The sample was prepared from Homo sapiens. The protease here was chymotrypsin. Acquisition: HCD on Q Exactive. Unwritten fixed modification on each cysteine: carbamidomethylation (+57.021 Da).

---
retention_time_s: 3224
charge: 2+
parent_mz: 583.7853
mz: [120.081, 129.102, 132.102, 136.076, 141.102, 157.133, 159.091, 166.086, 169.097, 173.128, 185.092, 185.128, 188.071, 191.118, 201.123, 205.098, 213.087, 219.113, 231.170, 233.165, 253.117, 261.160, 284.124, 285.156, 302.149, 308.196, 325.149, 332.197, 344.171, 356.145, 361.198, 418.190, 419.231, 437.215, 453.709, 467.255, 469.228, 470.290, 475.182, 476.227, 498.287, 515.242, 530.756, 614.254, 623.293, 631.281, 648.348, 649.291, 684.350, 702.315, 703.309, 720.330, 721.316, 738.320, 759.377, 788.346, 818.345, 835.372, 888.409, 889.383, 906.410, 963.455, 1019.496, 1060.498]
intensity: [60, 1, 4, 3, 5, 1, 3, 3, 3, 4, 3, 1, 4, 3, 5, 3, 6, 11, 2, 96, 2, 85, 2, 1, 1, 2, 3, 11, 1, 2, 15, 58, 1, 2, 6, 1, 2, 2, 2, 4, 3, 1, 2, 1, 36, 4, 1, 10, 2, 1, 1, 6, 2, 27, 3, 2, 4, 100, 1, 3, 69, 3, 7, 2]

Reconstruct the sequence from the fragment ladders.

Neutral mass 1165.556 Da (precursor m/z 583.7853, 2+).

y series, C-terminal end first, starting from the mass of water plus a proton (19.018):
y1 205.098: +186.080 = W
y2 361.198: +156.100 = R
y3 476.227: +115.029 = D
y4 623.293: +147.066 = F
y5 738.320: +115.027 = D
y6 835.372: +97.052 = P
y7 906.410: +71.038 = A
y8 1019.496: +113.086 = L/I
Whole peptide (MH+) minus the last y ion: 147.07 = F

b ladder (N-terminus first), start = proton (1.007):
b2 261.160: +260.153 = a gap that fits F + L/I (order open)
b3 332.197: +71.037 = A

It matches FLAPDFDRW, which is 1165.556 Da by calculation. The ladders do not distinguish L from I.

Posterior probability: 0.99
Annotated peaks:
120.081: imm(F)
141.102: AP-CO internal
157.133: LA-CO internal
159.091: imm(W)
169.097: AP internal
185.092: PD-CO internal
185.128: LA internal
205.098: y1
213.087: PD internal
233.165: a2
261.160: b2
284.124: APD internal
332.197: b3
344.171: y2-NH3
361.198: y2
418.190: y6++
453.709: y7++
475.182: PDFD internal
476.227: y3
623.293: y4
631.281: PDFDR internal
738.320: y5
818.345: y6-NH3
835.372: y6
889.383: y7-NH3
906.410: y7
1019.496: y8